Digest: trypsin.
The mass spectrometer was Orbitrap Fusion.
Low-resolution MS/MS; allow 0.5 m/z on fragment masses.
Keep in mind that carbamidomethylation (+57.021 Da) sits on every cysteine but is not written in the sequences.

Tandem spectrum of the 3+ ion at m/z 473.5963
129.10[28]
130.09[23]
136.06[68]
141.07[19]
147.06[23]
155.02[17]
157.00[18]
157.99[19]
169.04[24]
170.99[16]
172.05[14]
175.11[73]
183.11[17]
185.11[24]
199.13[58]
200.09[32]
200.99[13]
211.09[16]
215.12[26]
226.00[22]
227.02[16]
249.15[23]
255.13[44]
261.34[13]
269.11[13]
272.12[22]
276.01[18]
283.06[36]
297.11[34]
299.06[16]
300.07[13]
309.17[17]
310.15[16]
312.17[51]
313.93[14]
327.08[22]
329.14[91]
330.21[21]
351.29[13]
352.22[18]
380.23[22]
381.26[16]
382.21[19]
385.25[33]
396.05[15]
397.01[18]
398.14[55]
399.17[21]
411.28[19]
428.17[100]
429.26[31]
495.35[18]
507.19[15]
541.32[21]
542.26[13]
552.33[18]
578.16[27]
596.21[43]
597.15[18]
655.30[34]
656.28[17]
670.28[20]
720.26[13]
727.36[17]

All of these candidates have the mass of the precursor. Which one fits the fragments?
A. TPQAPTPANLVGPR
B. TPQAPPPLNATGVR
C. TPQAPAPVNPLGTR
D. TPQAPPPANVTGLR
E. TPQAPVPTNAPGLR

Best fit: A
Count of matched b and y ions: 12 for A, 6 for B, 8 for C, 6 for D and 6 for E.

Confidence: confident
Fragment ions:
- y1, 175.11
- y2, 272.12
- y3, 329.14
- y4, 428.17
- y5, 541.32
- y6, 655.30
- b2, 199.13
- b3, 327.08
- b4, 398.14
- b6, 596.21
- y1-H2O, 157.00
- y1-NH3, 157.99
- a3, 299.06
- y4 13C, 429.26
- b6 13C, 597.15
- y6 13C, 656.28